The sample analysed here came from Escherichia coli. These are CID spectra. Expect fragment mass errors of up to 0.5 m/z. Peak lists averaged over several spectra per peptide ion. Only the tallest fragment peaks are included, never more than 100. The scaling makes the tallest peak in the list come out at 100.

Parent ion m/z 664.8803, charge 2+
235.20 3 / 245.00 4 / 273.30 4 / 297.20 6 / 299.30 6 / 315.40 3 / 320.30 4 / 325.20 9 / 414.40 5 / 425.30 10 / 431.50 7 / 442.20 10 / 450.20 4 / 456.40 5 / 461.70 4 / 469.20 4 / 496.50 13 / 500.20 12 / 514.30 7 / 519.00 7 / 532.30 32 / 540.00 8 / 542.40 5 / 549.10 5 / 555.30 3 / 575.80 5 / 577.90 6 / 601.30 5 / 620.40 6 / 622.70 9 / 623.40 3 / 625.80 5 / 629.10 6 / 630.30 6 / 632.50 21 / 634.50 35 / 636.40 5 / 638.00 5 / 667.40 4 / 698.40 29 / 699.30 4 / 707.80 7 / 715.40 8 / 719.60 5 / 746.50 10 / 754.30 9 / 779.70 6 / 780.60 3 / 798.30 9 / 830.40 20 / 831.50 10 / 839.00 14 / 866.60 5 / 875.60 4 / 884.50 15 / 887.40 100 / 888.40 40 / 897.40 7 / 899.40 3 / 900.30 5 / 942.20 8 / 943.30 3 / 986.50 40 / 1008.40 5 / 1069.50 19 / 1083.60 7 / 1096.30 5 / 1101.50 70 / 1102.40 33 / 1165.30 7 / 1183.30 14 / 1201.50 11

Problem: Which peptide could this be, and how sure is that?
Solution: {"KVDVGAQVSGQLK": "firm"}

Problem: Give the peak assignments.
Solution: 325.20 b3-H2O; 425.30 b4-NH3; 442.20 b4; 514.30 y5-H2O; 532.30 y5; 698.40 b7; 699.30 b7+i; 830.40 y8; 831.50 y8+i; 884.50 b9; 887.40 y9; 888.40 y9+i; 986.50 y10; 1069.50 b11; 1083.60 y11-H2O; 1101.50 y11; 1102.40 y11+i

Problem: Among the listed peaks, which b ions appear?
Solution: b4, b7, b9 and b11.

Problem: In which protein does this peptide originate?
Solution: Macrolide export protein MacA (macA, P75830), residues 61 to 73.